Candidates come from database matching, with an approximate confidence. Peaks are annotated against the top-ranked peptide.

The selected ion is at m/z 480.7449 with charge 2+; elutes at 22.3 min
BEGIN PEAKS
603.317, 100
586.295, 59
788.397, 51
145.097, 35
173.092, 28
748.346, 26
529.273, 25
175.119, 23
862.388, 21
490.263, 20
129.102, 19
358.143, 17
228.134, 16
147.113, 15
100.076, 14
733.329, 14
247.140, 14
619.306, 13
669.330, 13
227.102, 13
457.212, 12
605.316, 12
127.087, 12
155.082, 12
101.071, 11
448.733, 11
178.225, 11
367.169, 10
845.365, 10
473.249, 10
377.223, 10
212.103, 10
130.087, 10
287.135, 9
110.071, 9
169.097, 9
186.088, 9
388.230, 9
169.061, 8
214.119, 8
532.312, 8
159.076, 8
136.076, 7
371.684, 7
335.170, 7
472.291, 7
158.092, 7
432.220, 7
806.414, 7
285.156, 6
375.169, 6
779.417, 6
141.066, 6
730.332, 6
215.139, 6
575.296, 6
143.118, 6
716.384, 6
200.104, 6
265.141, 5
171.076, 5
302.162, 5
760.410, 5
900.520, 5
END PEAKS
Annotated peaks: {"147.113": "y1", "377.223": "y3", "603.317": "y5", "302.162": "y5++", "788.397": "y7", "173.092": "b2", "129.102": "y1-H2O", "130.087": "y1-NH3", "586.295": "y5-NH3", "155.082": "b2-H2O", "212.103": "b3-H2O", "145.097": "a2", "287.135": "int(TGQ)", "358.143": "int(PEM)", "457.212": "int(PEMV)", "101.071": "imm Q"}
Possible sequences:
1. ATGQPEMVK (95%)
Monoisotopic mass: 959.4746 Da
Precursor mass error: +0.7 ppm
Backbone bonds with an ion: 4 of 8
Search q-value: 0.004
From protein: C-1-tetrahydrofolate synthase, cytoplasmic (MTHFD1, P11586)
Residues: 215-223
Cleavage: one end was not made by the enzyme

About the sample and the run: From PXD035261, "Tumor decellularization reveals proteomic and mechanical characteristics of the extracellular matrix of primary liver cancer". Sample organism: Homo sapiens. Protease: trypsin. Instrument = Orbitrap Fusion Lumos; fragmentation = HCD.